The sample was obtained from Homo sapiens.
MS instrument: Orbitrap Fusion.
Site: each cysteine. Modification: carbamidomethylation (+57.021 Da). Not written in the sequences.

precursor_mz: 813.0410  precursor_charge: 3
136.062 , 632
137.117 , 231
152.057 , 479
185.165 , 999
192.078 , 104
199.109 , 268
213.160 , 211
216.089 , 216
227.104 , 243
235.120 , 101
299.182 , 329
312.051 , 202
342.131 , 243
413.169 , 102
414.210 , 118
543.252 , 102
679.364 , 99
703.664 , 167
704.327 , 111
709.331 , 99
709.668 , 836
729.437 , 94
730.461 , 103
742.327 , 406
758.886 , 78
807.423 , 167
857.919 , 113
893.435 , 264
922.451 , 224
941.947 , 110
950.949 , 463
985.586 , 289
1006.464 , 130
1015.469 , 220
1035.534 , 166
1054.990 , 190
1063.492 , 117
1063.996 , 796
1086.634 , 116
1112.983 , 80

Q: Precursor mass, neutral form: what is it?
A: The calculation (m/z − 1.00728) × 3 returns 2436.101 Da.

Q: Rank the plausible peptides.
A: VIPEDAS(ph)ESEEK(+8)LDQK(+8)EDGSK(+8) [0.85] or VIPEDASES(ph)EEK(+8)LDQK(+8)EDGSK(+8) [0.15]

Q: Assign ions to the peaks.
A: 137.117 -> y1-H2O; 185.165 -> a2; 199.109 -> int. PE-CO; 213.160 -> b2; 227.104 -> int. PE; 299.182 -> y3; 342.131 -> int. PED; 413.169 -> int. PEDA; 414.210 -> y4; 543.252 -> y5; 679.364 -> y6; 742.327 -> y19 3+; 758.886 -> y13 2+; 807.423 -> y7; 857.919 -> y15-H3PO4 2+; 893.435 -> y16-H3PO4 2+; 922.451 -> y8; 950.949 -> y17-H3PO4 2+; 1015.469 -> y18-H3PO4 2+; 1035.534 -> y9; 1063.996 -> y19-H3PO4 2+; 1112.983 -> y19 2+